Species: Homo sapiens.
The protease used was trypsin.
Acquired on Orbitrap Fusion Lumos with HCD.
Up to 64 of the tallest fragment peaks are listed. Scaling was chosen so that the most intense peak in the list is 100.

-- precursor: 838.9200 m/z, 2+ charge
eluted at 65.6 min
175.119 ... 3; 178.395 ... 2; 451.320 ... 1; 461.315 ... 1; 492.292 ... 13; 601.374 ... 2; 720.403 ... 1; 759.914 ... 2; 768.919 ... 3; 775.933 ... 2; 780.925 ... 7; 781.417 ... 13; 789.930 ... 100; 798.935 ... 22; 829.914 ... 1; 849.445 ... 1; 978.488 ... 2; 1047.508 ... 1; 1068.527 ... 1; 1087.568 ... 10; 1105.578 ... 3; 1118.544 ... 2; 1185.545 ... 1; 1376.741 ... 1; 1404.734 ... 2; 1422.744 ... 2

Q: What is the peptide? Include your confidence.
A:
  [TMTpro]-RAS[Phospho]EELDGLFR (99%)

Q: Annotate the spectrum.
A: 175.119 [y1]; 461.315 [b1]; 492.292 [y4]; 601.374 [b3-98]; 720.403 [y6]; 789.930 [p-98(2+)]; 829.914 [p-18(2+)]; 849.445 [y7]; 978.488 [y8]; 1047.508 [y9-98]; 1087.568 [b7-98]; 1118.544 [y10-98]; 1185.545 [b7]; 1404.734 [b10-98]

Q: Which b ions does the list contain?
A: b1 and b7.

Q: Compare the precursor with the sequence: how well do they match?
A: The error is -0.1 ppm relative to the theoretical m/z of 838.9200.

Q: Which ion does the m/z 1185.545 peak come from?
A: The peak at m/z 1185.545 comes from b7, that is, the first 7 residues (RASEELD), charge 1+.

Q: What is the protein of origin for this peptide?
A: Myocyte-specific enhancer factor 2D (MEF2D, Q14814), residues 119 to 129.